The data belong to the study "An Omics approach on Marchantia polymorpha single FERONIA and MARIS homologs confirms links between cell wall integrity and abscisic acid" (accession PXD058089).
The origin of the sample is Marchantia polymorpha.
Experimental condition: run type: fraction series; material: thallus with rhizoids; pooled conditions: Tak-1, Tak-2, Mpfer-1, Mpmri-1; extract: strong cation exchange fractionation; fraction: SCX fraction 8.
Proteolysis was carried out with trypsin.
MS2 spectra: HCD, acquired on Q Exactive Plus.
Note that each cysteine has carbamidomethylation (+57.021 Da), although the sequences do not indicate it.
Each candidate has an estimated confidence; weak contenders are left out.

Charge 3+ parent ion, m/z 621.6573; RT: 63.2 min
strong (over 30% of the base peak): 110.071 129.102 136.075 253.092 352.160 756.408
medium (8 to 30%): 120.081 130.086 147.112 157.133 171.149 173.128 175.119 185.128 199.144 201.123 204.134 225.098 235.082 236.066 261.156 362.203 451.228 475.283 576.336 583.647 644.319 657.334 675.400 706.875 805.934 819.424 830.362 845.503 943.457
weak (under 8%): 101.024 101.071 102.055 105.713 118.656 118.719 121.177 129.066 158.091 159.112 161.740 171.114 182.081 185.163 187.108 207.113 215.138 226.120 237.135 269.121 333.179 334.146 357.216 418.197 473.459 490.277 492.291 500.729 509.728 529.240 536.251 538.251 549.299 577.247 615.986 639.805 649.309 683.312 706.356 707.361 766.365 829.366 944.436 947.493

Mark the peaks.
y1 (147.11), y2 (204.13), y3 (261.16), y4 (362.20), y5 (475.28), y6 (576.34), y7 (675.40), y9 (845.50), y11++ (549.30), y13++ (657.33), y14++ (706.88), y15++ (756.41), y16++ (805.93), b2 (253.09), b3 (352.16), b4 (451.23), b4++ (226.12), b7 (766.37), b9++ (509.73), b10++ (538.25), b12++ (644.32), y1-H2O (129.10), y1-NH3 (130.09), y2-NH3 (187.11), b2-H2O (235.08), b3-H2O (334.15), b9-H2O++ (500.73), b10-H2O++ (529.24), a2 (225.10), precursor-NH3+++ (615.99), int(GL) (171.11), int(VV-CO) (171.15), int(VT-CO) (173.13), int(VV) (199.14), int(VT) (201.12), int(TI) (215.14), int(HV) (237.14), immonium H (110.07)

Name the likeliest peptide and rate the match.
DHVVVTDDHGLVTITGGK
Probability: 99%

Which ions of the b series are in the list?
b2, b3, b4, b7, b9, b10 and b12.